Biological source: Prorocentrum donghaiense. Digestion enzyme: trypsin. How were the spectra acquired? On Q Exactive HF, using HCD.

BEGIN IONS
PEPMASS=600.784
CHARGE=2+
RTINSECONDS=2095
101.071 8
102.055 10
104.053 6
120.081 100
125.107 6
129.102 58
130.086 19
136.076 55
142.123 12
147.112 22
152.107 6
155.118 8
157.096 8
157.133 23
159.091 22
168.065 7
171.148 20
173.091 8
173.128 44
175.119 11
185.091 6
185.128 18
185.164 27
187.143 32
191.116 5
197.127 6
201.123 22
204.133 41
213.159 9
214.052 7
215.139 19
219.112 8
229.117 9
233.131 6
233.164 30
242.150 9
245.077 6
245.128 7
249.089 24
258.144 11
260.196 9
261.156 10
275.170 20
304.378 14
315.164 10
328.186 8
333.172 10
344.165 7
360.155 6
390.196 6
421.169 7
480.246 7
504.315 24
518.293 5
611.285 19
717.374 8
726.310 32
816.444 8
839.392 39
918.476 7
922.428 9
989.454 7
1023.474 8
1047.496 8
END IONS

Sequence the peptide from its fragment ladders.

Precursor m/z 600.784 at 2+ works out to 1199.553 Da neutral mass.

Take water plus a proton (19.018) as the start and read the y series from the C-terminus:
y1 147.112: +128.094 = K
y2 204.133: +57.021 = G
y3 333.172: +129.039 = E
y4 480.246: +147.074 = F
y5 611.285: +131.039 = M
y6 726.310: +115.025 = D
y7 839.392: +113.082 = L/I
Delta mass, final y ion to intact peptide (MH+): 361.17 = residues not identified by this step

Sequence with mass gaps: <361.17>LDMFEGK. Read L as L or I.

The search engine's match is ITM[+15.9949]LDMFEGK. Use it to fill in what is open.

361.17: ITM[+15.9949], 361.167 by calculation
Its calculated mass is 1199.557 Da, and the precursor gives 1199.553.

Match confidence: 99%
Peak labels: 147.11 -> y1; 204.13 -> y2; 333.17 -> y3; 480.25 -> y4; 611.29 -> y5; 726.31 -> y6; 839.39 -> y7; 215.14 -> b2; 129.10 -> y1-H2O; 130.09 -> y1-NH3; 315.16 -> y3-H2O; 922.43 -> y8-CH4SO; 1023.47 -> y9-CH4SO; 197.13 -> b2-H2O; 344.17 -> b3-H2O; 187.14 -> a2; 360.16 -> LDM internal; 102.06 -> imm(E); 104.05 -> imm(M); 120.08 -> imm(F)